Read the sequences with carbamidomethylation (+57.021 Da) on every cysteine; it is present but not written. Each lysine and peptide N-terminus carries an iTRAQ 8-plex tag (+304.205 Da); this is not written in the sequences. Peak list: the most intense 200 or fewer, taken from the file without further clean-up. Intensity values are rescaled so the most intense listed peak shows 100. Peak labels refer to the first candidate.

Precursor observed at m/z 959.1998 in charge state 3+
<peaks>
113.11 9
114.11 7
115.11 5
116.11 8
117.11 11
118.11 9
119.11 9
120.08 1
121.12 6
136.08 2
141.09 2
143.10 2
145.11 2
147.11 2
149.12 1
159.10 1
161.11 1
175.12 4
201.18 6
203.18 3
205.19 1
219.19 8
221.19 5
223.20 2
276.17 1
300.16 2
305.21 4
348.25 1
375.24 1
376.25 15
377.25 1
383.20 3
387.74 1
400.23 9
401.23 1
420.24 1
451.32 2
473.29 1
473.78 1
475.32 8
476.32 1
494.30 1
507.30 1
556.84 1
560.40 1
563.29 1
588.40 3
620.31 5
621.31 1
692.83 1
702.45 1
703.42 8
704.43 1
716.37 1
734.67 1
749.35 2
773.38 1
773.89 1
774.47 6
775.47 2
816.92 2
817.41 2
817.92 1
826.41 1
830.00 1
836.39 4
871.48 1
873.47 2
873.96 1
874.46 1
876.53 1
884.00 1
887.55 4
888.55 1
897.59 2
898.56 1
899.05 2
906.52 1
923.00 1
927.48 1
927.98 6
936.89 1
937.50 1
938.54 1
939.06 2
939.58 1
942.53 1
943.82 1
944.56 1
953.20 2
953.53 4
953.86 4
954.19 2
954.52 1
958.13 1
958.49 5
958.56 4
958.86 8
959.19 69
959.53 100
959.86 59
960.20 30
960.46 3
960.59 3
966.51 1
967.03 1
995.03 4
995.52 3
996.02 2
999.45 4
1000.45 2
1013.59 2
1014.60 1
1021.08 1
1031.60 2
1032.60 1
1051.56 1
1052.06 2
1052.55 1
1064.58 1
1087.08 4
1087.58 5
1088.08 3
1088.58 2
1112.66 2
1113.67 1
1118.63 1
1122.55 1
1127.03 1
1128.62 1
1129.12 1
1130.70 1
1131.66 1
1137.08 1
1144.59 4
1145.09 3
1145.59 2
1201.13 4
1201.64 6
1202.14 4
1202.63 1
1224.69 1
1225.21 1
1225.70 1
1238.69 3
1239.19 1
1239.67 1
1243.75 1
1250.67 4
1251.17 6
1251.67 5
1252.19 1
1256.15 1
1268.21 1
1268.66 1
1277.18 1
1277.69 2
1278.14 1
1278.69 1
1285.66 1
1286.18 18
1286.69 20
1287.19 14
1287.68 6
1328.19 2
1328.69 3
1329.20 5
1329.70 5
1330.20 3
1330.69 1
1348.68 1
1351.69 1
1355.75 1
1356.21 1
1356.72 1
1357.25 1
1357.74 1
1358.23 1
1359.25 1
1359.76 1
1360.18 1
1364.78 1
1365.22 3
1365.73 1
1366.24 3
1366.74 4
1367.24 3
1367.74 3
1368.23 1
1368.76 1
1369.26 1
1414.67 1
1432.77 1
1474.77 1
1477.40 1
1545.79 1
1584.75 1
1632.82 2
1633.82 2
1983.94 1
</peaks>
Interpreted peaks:
175.12,y1 +R
400.23,y4 +PGA
563.29,y5 +Y
620.31,y6 +G
749.35,y7 +E
836.39,y8 +S
999.45,y9 +Y
716.37,y10^2+ +K
1545.79,y11 +N
1632.82,y12 +S
816.92,y12^2+
873.47,y13^2+ +L
923.00,y14^2+ +V
966.51,y15^2+ +S
995.03,y16^2+ +G
1051.56,y17^2+ +L
1087.08,y18^2+ +A
1144.59,y19^2+ +D
1201.13,y20^2+ +L
1250.67,y21^2+ +V
376.25,b1 +A
475.32,b2 +V
588.40,b3 +L
703.42,b4 +D
774.47,b5 +A
887.55,b6 +L
944.56,b7 +G
1031.60,b8 +S
1243.75,b10 +VL
939.06,b13^2+ +SNK
1128.62,b16^2+ +YSE
1238.69,b18^2+ +GY
383.20,y4-NH3
1013.59,b8-H2O
1112.66,b9-H2O
348.25,a1
560.40,a3
953.20,prec-H2O^3+
953.53,prec-NH3^3+
959.19,prec^3+
300.16,internal LDA
136.08,imm(Y)
305.21,whole tag
113.11,tag reporter
114.11,tag reporter
115.11,tag reporter
116.11,tag reporter
117.11,tag reporter
118.11,tag reporter
119.11,tag reporter
121.12,tag reporter
377.25,b1 iso1
401.23,y4 iso1
476.32,b2 iso1
621.31,y6 iso1
704.43,b4 iso1
775.47,b5 iso1
888.55,b6 iso1
953.86,prec-NH3^3+ iso1
954.19,prec-NH3^3+ iso2
954.52,prec-NH3^3+ iso3
959.53,prec^3+ iso1
959.86,prec^3+ iso2
960.20,prec^3+ iso3
995.52,y16^2+ iso1
996.02,y16^2+ iso2
1000.45,y9 iso1
1032.60,b8 iso1
1052.06,y17^2+ iso1
1087.58,y18^2+ iso1
1088.08,y18^2+ iso2
1088.58,y18^2+ iso3
1113.67,b9-H2O iso1
1129.12,b16^2+ iso1
1145.09,y19^2+ iso1
1145.59,y19^2+ iso2
1201.64,y20^2+ iso1
1202.14,y20^2+ iso2
1239.19,b18^2+ iso1
1251.17,y21^2+ iso1
1251.67,y21^2+ iso2
1633.82,y12 iso1
ID: AVLDALGSVLSNKYSEGYPGAR
How sure: 99%
PTMs: only the fixed ones
Chemical formula: C114[13C]14H207N33[15N]2O39
Calculated monoisotopic mass: 2874.5701 Da
Bonds covered: 19 of 21
From protein: Serine hydroxymethyltransferase-like domain-containing protein (PTTT1_LOCUS3760, A0A8J9WYX8)
Measured neutral mass: 2874.578 Da
Stretches of unproven order: P19-A21

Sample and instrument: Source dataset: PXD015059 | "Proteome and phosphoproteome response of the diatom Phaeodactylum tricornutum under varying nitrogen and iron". organism=Phaeodactylum tricornutum. Recorded for this sample: material: cells. Peptides were generated by digestion with trypsin. The instrument was LTQ Orbitrap Velos.